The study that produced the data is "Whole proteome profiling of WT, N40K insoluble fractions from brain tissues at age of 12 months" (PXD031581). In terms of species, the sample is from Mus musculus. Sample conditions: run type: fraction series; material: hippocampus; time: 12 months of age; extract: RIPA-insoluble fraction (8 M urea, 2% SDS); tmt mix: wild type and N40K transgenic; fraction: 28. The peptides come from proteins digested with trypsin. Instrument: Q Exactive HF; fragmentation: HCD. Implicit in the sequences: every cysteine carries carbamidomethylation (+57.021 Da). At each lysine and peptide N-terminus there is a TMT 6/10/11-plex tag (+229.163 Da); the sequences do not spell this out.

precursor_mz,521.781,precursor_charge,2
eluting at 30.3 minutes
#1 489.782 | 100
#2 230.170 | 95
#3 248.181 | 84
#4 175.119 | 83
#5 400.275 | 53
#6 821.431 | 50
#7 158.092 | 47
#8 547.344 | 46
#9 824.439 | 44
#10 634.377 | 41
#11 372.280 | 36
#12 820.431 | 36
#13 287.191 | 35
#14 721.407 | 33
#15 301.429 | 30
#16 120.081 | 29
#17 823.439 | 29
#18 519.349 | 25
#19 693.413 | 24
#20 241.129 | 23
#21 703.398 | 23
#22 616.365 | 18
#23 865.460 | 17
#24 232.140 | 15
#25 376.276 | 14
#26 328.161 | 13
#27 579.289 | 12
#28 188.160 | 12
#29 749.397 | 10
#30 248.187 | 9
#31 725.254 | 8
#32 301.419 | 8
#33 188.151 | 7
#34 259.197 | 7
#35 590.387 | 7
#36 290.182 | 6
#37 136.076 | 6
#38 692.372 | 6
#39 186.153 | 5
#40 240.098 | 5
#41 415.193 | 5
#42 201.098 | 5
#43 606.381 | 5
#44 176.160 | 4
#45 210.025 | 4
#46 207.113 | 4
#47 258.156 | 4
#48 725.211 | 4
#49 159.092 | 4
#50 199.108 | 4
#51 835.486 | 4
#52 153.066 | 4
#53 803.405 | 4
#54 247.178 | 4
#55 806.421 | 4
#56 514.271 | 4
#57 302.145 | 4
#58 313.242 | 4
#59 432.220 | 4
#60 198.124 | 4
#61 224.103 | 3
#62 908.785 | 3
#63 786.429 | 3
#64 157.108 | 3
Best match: GIFSSM(ox)R (very strong, 98%)
Molecular formula: C42[13C]4H76N11[15N]O13S
Calculated monoisotopic mass: 1041.5480 Da
Explained intensity: 59%
Backbone bonds with an ion: 6 of 6
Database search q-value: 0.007
Species: Mus musculus
Observed mass: 1041.547 Da
Fragment matches:
120.08 → immonium F
157.11 → y1-H2O
158.09 → y1-NH3
175.12 → y1
230.17 → tag ion
240.10 → y4-NH3++
258.16 → y2-CH4SO
259.20 → a1
287.19 → b1
372.28 → a2
400.28 → b2
432.22 → y4-CH4SO
489.78 → p-CH4SO++
519.35 → a3
547.34 → b3
579.29 → y5-CH4SO
606.38 → a4
616.37 → b4-H2O
634.38 → b4
692.37 → y6-CH4SO
693.41 → a5
703.40 → b5-H2O
721.41 → b5